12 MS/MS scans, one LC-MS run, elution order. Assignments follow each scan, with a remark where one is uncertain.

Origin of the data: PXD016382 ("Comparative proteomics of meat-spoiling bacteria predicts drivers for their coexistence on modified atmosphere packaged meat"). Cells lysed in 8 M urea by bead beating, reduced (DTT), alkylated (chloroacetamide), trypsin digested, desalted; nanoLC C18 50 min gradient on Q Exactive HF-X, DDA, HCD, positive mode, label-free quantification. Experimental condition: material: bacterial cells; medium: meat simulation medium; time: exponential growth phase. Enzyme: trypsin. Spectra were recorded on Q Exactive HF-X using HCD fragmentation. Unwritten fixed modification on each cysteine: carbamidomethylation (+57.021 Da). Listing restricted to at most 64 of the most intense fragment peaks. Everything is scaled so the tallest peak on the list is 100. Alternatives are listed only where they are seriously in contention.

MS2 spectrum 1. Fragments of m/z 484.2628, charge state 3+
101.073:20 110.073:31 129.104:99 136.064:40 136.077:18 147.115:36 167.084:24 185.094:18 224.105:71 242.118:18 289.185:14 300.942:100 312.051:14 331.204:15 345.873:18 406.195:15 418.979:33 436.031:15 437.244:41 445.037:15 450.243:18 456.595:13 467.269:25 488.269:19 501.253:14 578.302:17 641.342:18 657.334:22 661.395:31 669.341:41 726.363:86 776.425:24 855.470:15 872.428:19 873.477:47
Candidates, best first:
* KAYSQPDGSEIKK: probable
Mods: none
Elemental formula: C63H103N17O22
Precursor neutral mass: 1449.767 Da
Assignments: 147.115 [y_1] | 661.395 [y_6] | 331.204 [y_6 2+] | 776.425 [y_7] | 873.477 [y_8] | 437.244 [y_8 2+] | 450.243 [b_4] | 578.302 [b_5] | 129.104 [y_1-H2O] | 855.470 [y_8-H2O] | 657.334 [b_6-H2O] | 101.073 [Imm-Q] | 136.077 [Imm-Y]

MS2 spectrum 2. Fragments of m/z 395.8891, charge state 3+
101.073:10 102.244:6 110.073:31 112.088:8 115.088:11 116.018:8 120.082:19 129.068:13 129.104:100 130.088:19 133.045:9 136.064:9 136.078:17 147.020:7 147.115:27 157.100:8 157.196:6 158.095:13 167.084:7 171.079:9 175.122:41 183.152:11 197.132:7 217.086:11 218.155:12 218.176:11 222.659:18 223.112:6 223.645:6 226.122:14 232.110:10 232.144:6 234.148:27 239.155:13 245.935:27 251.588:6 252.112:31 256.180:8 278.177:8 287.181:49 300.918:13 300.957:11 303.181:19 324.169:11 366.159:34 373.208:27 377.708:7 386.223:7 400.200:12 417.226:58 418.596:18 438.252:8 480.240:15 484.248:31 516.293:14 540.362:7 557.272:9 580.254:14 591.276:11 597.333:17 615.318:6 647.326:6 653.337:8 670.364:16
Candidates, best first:
* NKEGQLVNAGR: secure
Mods: none
Elemental formula: C48H84N18O17
Precursor neutral mass: 1184.645 Da
Assignments: 175.122 [y_1] | 232.144 [y_2] | 303.181 [y_3] | 417.226 [y_4] | 516.293 [y_5] | 557.272 [b_5] | 670.364 [b_6] | 158.095 [y_1-NH3] | 400.200 [y_4-NH3] | 226.122 [b_2-NH3] | 653.337 [b_6-NH3] | 101.073 [Imm-Q] | 112.088 [Imm-R-NH3]

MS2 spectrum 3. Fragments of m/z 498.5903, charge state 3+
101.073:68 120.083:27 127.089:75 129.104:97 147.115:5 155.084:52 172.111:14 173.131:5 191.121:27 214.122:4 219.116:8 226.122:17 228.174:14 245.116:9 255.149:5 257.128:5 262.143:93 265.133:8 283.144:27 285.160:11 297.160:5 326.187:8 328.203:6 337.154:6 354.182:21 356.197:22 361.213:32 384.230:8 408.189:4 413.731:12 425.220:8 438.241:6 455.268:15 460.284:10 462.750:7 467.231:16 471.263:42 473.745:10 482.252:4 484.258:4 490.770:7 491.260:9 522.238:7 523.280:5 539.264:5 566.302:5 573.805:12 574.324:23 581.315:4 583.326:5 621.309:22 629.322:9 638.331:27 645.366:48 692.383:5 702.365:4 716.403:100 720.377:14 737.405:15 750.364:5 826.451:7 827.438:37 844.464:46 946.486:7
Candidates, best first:
* AFETVNAQDKNTR: probable
Mods: none
Elemental formula: C62H100N20O23
Precursor neutral mass: 1492.749 Da
Assignments: 946.486 [y_8] | 473.745 [y_8 2+] | 523.280 [y_9 2+] | 573.805 [y_10 2+] | 638.331 [y_11 2+] | 219.116 [b_2] | 629.322 [y_11-H2O 2+] | 191.121 [a_2] | 101.073 [Imm-Q] | 120.083 [Imm-F]

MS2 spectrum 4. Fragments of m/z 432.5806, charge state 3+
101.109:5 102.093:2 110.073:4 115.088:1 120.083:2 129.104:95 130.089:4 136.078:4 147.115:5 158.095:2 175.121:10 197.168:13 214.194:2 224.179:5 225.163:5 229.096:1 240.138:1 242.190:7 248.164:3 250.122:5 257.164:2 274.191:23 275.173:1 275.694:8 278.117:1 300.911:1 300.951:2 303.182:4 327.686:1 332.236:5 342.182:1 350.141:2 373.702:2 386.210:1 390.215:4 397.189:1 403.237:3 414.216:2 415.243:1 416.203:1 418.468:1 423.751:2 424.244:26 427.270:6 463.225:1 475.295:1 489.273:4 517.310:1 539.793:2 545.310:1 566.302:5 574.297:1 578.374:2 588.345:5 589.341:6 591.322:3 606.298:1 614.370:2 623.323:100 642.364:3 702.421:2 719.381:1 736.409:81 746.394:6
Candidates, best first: no peptide assigned
Precursor neutral mass: 1294.720 Da

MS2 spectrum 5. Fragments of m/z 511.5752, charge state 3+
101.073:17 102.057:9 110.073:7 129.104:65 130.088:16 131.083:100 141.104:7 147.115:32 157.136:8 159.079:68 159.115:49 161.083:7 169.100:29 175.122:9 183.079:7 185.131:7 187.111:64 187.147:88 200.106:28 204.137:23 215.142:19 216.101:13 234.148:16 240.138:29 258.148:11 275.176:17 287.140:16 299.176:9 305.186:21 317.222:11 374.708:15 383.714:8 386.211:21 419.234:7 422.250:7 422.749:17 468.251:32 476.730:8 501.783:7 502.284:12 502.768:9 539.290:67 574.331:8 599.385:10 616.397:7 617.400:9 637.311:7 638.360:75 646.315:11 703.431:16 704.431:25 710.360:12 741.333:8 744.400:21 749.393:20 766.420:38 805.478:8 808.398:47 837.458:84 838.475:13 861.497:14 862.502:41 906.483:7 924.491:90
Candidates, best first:
* KTATESSSNDFSMK: uncertain
Precursor neutral mass: 1531.704 Da
Assignments: 147.115 [y_1] | 741.333 [y_6] | 130.088 [y_1-NH3]

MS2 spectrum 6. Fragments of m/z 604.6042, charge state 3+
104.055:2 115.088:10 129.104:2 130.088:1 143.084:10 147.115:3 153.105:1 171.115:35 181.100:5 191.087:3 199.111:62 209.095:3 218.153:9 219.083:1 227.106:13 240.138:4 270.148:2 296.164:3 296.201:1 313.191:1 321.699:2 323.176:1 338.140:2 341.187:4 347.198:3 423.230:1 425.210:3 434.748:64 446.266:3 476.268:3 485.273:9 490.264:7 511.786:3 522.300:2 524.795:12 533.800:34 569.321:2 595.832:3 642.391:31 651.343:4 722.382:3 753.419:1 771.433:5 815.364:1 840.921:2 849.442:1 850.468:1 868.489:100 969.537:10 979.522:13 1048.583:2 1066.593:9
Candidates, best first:
* SMENGTTYLHTDDAEK: probable
Mods: none
Elemental formula: C74H114N20O31S
Precursor neutral mass: 1810.791 Da
Assignments: 147.115 [y_1] | 347.198 [y_3] | 815.364 [y_7] | 219.083 [b_2] | 130.088 [y_1-NH3] | 191.087 [a_2] | 104.055 [Imm-M]

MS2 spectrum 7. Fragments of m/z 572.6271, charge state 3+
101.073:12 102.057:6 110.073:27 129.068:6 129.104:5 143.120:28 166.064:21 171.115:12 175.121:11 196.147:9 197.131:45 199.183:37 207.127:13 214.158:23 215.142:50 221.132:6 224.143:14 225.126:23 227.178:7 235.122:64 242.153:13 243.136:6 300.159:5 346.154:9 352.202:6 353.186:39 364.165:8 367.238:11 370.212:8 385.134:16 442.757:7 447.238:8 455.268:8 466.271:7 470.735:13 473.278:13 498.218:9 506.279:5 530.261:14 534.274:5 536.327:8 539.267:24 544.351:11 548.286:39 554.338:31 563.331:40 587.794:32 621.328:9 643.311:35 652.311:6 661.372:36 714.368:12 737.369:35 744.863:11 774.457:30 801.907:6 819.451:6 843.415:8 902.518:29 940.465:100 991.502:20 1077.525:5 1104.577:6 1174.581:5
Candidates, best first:
* ELGLEPHPEGGYYVR: secure
Mods: none
Elemental formula: C78H114N20O24
Precursor neutral mass: 1714.859 Da
Assignments: 175.121 [y_1] | 714.368 [y_6] | 843.415 [y_7] | 940.465 [y_8] | 470.735 [y_8 2+] | 1077.525 [y_9] | 539.267 [y_9 2+] | 1174.581 [y_10] | 587.794 [y_10 2+] | 652.311 [y_11 2+] | 737.369 [y_13 2+] | 243.136 [b_2] | 300.159 [b_3] | 530.261 [b_10 2+] | 643.311 [y_11-H2O 2+] | 225.126 [b_2-H2O] | 621.328 [b_6-H2O] | 102.057 [a_1] | 215.142 [a_2] | 346.154 [int(EPH-H2O)] | 364.165 [int(EPH)] | 110.073 [Imm-H]

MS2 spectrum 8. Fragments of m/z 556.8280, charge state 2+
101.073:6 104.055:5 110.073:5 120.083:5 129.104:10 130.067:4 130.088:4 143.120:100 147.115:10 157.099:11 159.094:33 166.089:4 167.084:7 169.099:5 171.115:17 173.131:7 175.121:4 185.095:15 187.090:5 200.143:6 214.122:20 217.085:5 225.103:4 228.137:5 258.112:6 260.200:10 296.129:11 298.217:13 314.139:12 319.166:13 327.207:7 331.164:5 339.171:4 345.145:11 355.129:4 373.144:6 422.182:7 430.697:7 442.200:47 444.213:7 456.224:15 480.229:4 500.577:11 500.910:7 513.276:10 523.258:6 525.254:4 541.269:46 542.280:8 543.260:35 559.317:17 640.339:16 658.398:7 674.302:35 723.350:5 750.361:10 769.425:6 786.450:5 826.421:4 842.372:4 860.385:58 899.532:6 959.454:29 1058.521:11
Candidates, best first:
* VNIQVPDSIK: probable
Mods: none
Elemental formula: C49H85N13O16
Precursor neutral mass: 1111.641 Da
Assignments: 147.115 [y_1] | 260.200 [y_2] | 559.317 [y_5] | 786.450 [y_7] | 899.532 [y_8] | 214.122 [b_2] | 327.207 [b_3] | 129.104 [y_1-H2O] | 130.088 [y_1-NH3] | 769.425 [y_7-NH3] | 101.073 [Imm-Q]
Probable co-eluting peptide: GLPSEQVVWMSHGDK (3+, m/z 557.28): 171.115 [b_2] | 319.166 [y_3] | 456.224 [y_4] | 543.260 [y_5] | 674.302 [y_6] | 860.385 [y_7] | 959.454 [y_8] | 1058.521 [y_9]

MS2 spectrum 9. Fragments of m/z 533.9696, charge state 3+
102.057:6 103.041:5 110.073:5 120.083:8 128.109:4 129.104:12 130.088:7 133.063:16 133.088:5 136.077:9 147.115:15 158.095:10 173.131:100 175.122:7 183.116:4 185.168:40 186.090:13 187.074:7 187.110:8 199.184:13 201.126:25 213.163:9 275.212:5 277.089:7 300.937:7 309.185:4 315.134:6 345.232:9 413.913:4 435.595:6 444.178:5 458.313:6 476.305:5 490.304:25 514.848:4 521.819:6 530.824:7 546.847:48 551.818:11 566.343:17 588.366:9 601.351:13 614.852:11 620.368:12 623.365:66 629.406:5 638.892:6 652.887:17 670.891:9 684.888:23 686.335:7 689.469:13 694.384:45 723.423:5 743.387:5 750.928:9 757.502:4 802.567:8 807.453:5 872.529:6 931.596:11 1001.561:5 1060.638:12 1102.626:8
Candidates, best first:
* RRPM[+15.9949]ILPVIM[+15.9949]EVN: probable
Mods: oxidation on M4 and oxidation on M10
Elemental formula: C69H122N20O19S2
Precursor neutral mass: 1598.887 Da
Assignments: 133.063 [y_1] | 490.304 [b_8 2+] | 546.847 [b_9 2+] | 620.368 [b_10 2+] | 684.888 [b_11 2+] | 102.057 [Imm-E]
Probable co-eluting peptide: VLGEVTEDKLEIVR (3+, m/z 533.98): 175.122 [y_1] | 213.163 [b_2] | 629.406 [y_5] | 757.502 [y_6] | 872.529 [y_7] | 1102.626 [y_9]

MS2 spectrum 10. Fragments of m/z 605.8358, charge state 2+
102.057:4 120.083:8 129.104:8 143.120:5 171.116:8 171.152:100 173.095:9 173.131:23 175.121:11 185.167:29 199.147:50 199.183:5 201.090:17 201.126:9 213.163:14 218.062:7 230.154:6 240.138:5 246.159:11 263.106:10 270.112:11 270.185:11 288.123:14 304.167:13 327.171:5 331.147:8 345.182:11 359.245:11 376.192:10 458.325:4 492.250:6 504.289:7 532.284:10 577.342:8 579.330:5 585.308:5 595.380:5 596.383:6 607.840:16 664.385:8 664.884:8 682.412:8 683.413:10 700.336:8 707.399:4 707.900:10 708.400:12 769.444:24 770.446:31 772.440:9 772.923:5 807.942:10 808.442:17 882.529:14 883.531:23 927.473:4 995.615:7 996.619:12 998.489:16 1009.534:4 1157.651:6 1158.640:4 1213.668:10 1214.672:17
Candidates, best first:
* IVANIDGFFSK: probable
Mods: none
Elemental formula: C57H87N13O16
Precursor neutral mass: 1209.657 Da
Assignments: 585.308 [y_5] | 700.336 [y_6] | 927.473 [y_8] | 998.489 [y_9] | 213.163 [b_2] | 129.104 [y_1-H2O] | 185.167 [a_2] | 120.083 [Imm-F]

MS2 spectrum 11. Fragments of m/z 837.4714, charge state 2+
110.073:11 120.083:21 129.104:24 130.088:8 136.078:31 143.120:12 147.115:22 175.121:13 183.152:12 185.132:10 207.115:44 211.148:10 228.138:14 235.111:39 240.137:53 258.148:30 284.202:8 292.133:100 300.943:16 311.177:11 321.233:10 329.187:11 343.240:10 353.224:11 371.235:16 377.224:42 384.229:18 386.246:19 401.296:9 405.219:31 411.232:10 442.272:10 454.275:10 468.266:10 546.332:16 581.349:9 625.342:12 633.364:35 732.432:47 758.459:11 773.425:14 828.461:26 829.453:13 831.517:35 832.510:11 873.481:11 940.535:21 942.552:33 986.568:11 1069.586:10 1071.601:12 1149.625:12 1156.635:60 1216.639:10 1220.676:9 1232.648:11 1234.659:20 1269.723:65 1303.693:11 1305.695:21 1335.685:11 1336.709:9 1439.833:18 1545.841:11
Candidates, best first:
* KPIDAYLDIEDIIR: probable
Mods: none
Elemental formula: C76H124N18O24
Precursor neutral mass: 1672.928 Da
Assignments: 175.121 [y_1] | 401.296 [y_3] | 758.459 [y_6] | 873.481 [y_7] | 986.568 [y_8] | 1149.625 [y_9] | 1220.676 [y_10] | 1335.685 [y_11] | 1545.841 [y_13] | 773.425 [y_13 2+] | 454.275 [b_4] | 321.233 [b_3-H2O] | 828.461 [precursor-H2O 2+] | 136.078 [Imm-Y]
Probable co-eluting peptide: ASVIAYEPIWAIGTGK (2+, m/z 838.47): 147.115 [y_1] | 258.148 [b_3] | 371.235 [b_4] | 442.272 [b_5] | 546.332 [y_6] | 942.552 [y_9] | 1071.601 [y_10] | 1234.659 [y_11]

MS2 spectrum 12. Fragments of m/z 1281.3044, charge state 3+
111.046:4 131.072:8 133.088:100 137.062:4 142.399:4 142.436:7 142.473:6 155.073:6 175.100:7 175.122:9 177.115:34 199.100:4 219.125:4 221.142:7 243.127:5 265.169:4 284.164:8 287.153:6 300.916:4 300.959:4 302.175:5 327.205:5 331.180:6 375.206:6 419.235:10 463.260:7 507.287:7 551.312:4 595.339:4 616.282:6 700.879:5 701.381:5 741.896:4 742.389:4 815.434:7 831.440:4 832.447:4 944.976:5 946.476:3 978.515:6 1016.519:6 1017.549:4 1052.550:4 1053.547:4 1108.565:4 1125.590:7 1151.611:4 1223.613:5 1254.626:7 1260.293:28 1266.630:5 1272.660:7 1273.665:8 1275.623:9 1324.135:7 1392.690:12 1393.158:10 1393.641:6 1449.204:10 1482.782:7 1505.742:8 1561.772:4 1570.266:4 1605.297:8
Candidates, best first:
* GTGM[+15.9949]SALAQILHDEGETVQGSDIDKFFFTQNALER: uncertain
Precursor neutral mass: 3840.891 Da
Assignments: 175.122 [y_1] | 831.440 [y_7] | 978.515 [y_8] | 1125.590 [y_9] | 1272.660 [y_10] | 700.879 [y_11 2+] | 1108.565 [y_19 2+] | 946.476 [b_10] | 1254.626 [y_10-H2O] | 616.282 [b_7-H2O] | 1275.623 [precursor-NH3 3+] | 701.381 [y_11 2+ M+1] | 832.447 [y_7 M+1] | 1273.665 [y_10 M+1]